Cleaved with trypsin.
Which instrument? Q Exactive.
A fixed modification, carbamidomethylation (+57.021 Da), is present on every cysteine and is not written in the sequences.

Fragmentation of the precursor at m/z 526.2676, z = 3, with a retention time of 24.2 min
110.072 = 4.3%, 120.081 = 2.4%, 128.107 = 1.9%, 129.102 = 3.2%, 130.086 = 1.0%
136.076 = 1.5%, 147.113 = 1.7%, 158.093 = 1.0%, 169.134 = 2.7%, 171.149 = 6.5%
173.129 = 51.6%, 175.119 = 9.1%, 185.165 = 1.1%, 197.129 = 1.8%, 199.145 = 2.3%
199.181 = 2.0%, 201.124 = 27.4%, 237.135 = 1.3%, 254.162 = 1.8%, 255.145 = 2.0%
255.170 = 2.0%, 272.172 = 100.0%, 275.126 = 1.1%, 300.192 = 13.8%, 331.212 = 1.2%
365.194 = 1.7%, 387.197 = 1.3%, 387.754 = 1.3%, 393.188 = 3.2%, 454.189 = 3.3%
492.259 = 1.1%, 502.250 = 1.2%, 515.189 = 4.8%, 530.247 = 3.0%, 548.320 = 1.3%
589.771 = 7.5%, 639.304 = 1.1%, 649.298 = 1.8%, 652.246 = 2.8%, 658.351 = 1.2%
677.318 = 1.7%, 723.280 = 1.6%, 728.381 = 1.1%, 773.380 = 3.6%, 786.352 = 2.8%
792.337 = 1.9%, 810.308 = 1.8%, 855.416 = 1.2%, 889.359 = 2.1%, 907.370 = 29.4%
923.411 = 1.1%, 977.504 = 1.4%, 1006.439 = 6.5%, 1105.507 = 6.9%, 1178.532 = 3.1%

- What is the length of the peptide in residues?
  14 amino acid residues.

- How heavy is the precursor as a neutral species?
  1575.781 Da, where the mass equals 3 times (m/z − 1.00728).

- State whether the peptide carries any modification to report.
  No, none.

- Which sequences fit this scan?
  SIVVPSAHHFDDPR
ID confidence: very high, 99%
Other possibilities: none close

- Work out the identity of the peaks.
  imm(H)	110.072
imm(F)	120.081
y1-NH3	158.093
int(VP-CO)	169.134
int(VV-CO)	171.149
a2	173.129
y1	175.119
int(VP)	197.129
int(VV)	199.145
b2	201.124
y2-H2O	254.162
y2-NH3	255.145
y2	272.172
int(HH)	275.126
b3	300.192
y3	387.197
int(PSAH)	393.188
int(HFDD)	515.189
int(PSAHH)	530.247
y10++	589.771
y11++	639.304
y5	649.298
int(PSAHHF)	677.318
y6	786.352
y7	923.411
y10	1178.532

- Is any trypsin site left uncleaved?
  Missed sites: 0.

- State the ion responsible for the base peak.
  At m/z 272.172: y2, corresponding to the last 2 residues (PR), charge 1+.

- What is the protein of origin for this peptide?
  Hexitol phosphatase HxpB (hxpB, A0A6L9JWP2), residues 188 to 201.